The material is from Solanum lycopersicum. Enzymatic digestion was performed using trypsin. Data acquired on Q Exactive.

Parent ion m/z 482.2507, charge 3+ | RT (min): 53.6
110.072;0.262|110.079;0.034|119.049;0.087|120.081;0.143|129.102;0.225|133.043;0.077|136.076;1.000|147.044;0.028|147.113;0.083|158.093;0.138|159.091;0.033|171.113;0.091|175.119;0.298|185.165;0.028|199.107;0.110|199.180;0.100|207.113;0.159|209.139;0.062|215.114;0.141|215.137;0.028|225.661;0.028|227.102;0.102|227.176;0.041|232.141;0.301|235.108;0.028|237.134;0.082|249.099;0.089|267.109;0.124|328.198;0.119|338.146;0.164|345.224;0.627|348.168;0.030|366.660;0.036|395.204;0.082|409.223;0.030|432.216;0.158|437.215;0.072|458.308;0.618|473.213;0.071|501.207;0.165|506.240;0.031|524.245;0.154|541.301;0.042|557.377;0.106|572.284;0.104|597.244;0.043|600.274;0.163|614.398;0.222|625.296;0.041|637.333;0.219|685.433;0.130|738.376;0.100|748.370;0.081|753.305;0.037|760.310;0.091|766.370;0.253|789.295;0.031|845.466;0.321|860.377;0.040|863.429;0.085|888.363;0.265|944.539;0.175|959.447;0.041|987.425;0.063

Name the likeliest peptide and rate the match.
YAEHVC[Carbamidomethyl]AGVILGR - 99%

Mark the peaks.
136.076 -> Y immonium, 345.224 -> y3, 458.308 -> y4, 845.466 -> y8, 232.141 -> y2, 175.119 -> y1, 888.363 -> b8, 110.072 -> H immonium, 614.398 -> y6, 944.539 -> y9, 501.207 -> b4, 338.146 -> internal AEH, 600.274 -> b5, 207.113 -> a2, 215.114 -> y2-NH3, 158.093 -> y1-NH3, 685.433 -> y7, 267.109 -> internal EH, 328.198 -> y3-NH3, 557.377 -> y5, 572.284 -> a5, 199.180 -> internal IL-CO, 760.310 -> b6, 171.113 -> internal LG, 249.099 -> internal EH-H2O, 237.134 -> internal HV, 133.043 -> C(cam) immonium, 437.215 -> internal AEHV, 473.213 -> a4, 987.425 -> b9, 209.139 -> internal HV-CO, 541.301 -> y10++, 227.176 -> internal IL, 860.377 -> a8, 235.108 -> b2

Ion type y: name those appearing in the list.
y1, y2, y3, y4, y5, y6, y7, y8, y9 and y10.